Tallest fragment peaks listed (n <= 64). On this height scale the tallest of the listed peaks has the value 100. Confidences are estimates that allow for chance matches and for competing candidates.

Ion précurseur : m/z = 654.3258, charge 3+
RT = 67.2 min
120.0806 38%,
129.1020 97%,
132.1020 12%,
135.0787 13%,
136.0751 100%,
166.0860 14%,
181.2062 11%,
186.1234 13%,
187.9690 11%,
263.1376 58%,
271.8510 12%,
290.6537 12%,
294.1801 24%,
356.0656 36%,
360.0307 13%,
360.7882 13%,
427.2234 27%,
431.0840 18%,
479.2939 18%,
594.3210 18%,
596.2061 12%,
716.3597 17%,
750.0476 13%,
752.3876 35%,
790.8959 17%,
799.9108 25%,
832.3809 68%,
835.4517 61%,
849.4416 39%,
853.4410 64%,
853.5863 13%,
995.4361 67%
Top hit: KFNPETDYLTGTDGKKF
How sure: near certain
Modifications: none
Error: -1.1 ppm
Protein match: Aconitate hydratase, mitochondrial (ACO2, Q99798)
Position in protein: 506-522
Observed mass: 1959.956 Da
Stretches of unproven order: K1-D7, G11-T12, G14-K15
Annotation: 120.0806 imm(F); 136.0751 imm(Y); 166.0860 y1; 186.1234 GK internal; 294.1801 y2; 427.2234 y8++; 479.2939 y4; 594.3210 y5; 752.3876 y7; 832.3809 b7; 853.4410 y8; 995.4361 b8

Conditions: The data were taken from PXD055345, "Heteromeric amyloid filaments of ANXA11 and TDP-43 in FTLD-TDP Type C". The biological source of the sample is Homo sapiens. Experimental condition: material: prefrontal cortex, sarkosyl-insoluble filament extract; clinical group: FTLD-TDP type C; extract: sarkosyl-insoluble, chymotrypsin digest; fraction: 5. Enzyme: chymotrypsin. Acquired on Q Exactive Plus with HCD.